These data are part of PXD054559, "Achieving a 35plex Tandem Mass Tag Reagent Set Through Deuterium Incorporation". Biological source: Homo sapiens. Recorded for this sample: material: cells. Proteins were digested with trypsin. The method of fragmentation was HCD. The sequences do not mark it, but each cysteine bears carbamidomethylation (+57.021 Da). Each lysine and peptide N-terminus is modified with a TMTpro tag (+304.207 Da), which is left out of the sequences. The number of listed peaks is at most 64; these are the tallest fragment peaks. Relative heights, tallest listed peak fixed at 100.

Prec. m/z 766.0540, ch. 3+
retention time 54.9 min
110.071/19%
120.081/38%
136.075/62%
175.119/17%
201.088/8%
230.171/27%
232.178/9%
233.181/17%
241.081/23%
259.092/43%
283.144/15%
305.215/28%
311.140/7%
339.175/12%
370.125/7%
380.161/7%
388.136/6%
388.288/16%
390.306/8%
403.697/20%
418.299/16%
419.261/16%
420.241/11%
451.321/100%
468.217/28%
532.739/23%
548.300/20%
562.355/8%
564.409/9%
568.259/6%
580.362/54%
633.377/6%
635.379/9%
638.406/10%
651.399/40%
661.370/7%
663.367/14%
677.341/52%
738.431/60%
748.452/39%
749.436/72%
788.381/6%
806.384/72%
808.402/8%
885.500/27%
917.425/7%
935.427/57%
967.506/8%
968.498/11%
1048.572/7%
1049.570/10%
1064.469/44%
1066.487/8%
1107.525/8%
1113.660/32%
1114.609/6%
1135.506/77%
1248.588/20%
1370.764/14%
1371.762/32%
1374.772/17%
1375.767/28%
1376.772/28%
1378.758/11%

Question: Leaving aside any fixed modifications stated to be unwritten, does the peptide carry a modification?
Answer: No, there is none to report.

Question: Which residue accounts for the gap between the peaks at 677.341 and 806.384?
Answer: Between the peaks lies a gap of 129.043, matching glutamate (E), for which the residue mass is 129.043.

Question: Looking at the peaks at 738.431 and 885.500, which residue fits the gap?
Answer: The difference is 147.069, which corresponds to phenylalanine (F), residue mass 147.068.

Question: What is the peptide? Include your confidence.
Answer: NEEEEEAIYFSAEK
Estimated probability: 0.99
Other candidates: n/a

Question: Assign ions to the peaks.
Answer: 120.081 [Imm-F] | 136.075 [Imm-Y] | 201.088 [internal EA] | 241.081 [internal EE-H2O] | 259.092 [internal EE] | 283.144 [internal YF-CO] | 305.215 [whole tag] | 311.140 [internal YF] | 370.125 [internal EEE-H2O] | 388.136 [internal EEE] | 419.261 [b1] | 451.321 [y1] | 548.300 [b2] | 562.355 [y2-H2O] | 580.362 [y2] | 651.399 [y3] | 677.341 [b3] | 738.431 [y4] | 788.381 [b4-H2O] | 806.384 [b4] | 885.500 [y5] | 917.425 [b5-H2O] | 935.427 [b5] | 1048.572 [y6] | 1064.469 [b6] | 1135.506 [b7] | 1248.588 [b8]

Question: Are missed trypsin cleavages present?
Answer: No site was missed.

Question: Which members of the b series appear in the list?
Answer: b1, b2, b3, b4, b5, b6, b7 and b8.

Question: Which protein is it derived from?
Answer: Stromal interaction molecule 2 (STIM2, Q9P246), residues 573 to 586.